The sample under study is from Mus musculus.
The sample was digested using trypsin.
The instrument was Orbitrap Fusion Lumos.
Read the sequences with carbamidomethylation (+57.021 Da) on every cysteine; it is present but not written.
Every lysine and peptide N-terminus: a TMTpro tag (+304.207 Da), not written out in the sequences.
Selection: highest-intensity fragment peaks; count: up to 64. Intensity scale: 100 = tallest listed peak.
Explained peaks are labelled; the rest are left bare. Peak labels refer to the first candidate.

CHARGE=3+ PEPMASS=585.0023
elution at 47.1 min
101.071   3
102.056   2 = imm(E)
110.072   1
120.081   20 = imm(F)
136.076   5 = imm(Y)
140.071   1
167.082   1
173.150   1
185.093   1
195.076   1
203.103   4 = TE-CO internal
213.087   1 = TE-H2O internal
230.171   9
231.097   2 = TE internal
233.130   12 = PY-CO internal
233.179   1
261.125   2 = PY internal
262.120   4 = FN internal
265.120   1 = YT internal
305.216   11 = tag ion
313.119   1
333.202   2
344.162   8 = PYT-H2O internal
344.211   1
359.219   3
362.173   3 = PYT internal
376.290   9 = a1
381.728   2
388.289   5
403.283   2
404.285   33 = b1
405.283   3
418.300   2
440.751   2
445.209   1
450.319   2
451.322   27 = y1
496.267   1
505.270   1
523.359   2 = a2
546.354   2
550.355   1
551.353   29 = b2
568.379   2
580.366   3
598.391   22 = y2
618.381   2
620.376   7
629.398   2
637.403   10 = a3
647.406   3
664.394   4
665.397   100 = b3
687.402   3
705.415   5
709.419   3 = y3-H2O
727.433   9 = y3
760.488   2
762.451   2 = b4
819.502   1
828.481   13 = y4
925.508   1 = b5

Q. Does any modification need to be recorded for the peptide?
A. No, there is none to report.

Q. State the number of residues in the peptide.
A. 9 residues long.

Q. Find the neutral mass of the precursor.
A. 1751.985 Da; that is (m/z − 1.00728) times 3.

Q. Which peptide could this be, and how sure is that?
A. VFNPYTEFK
Reliability: almost certain

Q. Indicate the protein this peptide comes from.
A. EF-hand domain-containing protein D2 (Efhd2, Q9D8Y0), residues 79 to 87.

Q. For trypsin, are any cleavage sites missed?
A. Zero missed sites.

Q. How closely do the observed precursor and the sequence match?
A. Theoretical m/z = 584.9987, thus error = +6.1 ppm.

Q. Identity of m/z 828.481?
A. m/z 828.481 corresponds to y4, i.e. the last 4 residues (TEFK), charge 1+.